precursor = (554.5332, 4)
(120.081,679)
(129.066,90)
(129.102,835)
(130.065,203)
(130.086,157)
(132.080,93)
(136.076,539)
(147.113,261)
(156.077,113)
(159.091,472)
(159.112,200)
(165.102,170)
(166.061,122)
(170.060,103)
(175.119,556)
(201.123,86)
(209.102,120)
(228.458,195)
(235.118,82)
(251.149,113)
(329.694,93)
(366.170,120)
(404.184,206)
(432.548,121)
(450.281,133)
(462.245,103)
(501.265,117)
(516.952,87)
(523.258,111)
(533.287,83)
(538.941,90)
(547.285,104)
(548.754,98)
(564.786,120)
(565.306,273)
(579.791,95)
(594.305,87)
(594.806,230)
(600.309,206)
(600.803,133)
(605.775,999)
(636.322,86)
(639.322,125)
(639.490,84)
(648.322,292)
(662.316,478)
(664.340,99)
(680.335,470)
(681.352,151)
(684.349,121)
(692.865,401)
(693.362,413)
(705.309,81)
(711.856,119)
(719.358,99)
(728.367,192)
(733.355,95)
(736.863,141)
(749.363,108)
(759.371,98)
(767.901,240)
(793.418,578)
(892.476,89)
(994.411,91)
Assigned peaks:
175.119 → y1 +R
450.281 → y3 +FK
565.306 → y4 +D
680.335 → y5 +D
793.418 → y6 +L
209.102 → b2 +HA
548.754 → b9^2
366.170 → b9^3
605.775 → b10^2 +N
404.184 → b10^3
662.316 → b11^2 +L
711.856 → b12^2 +V
120.081 → imm(F)
Top hit: HAQHHDRVDNLVLDDFKR - very strong
Theoretical neutral mass: 2214.1042 Da; Precursor error: -0.2 ppm; Cleavages seen: 9 of 17; Protein match: Zinc finger protein castor homolog 1 (CASZ1, Q86V15); Residues: 1477-1494; Species: Homo sapiens; Stretches of unproven order: H1-A2, Q3-D9, F16-K17

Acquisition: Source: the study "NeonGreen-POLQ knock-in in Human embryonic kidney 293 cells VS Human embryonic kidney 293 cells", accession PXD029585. The biological material was derived from Homo sapiens. Conditions of this sample: strain: HEK-293T; material: nuclear extract; extract: mNeonGreen-Trap immunoprecipitation. enzyme=trypsin. MS2 spectra: HCD, acquired on Orbitrap Exploris 480.